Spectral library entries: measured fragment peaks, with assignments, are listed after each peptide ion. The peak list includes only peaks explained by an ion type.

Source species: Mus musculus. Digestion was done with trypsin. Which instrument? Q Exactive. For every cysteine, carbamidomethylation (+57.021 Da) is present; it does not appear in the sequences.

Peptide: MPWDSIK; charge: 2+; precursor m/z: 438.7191
70.066 50.5 imm P
84.082 14.3 imm K-NH3
86.097 100.0 imm L/I
104.053 64.4 imm M
129.103 18.1 y1-H2O
130.087 11.9 y1-NH3
147.113 20.9 y1
159.092 6.0 imm W
173.129 5.0 int(SI-CO)
183.113 8.2 int(SI-H2O)
201.106 3.0 a2
201.124 2.3 int(SI)
347.230 6.5 y3
373.199 23.8 y6^2
389.144 1.9 int(WDS)
399.168 8.4 int(PWD)
462.257 7.0 y4
486.200 5.0 int(PWDS)
648.336 12.3 y5
745.382 13.5 y6
Match confidence: near certain

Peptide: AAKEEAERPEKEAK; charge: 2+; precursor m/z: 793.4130
129.103 100.0 y1-H2O
147.113 19.0 y1
200.140 19.3 y2-H2O
218.151 40.0 y2
271.178 6.7 b3
329.183 6.8 y3-H2O
347.194 8.0 y3
400.220 21.8 b4
475.288 6.6 y4
529.264 6.2 b5
649.327 9.5 y11-H2O^2
675.839 21.5 b12-H2O^2
684.845 22.0 b12^2
720.362 27.9 b13^2
722.378 28.7 y12^2
784.411 29.4 precursor-H2O^2
857.485 7.0 y7
885.448 7.6 b8
986.542 6.8 y8
1057.578 8.0 y9
1111.538 17.0 b10
1186.610 18.1 y10
1239.638 17.1 b11
1297.654 9.9 y11-H2O
1315.659 22.7 y11
1368.688 8.2 b12
1369.694 10.5 b12+i
Match confidence: near certain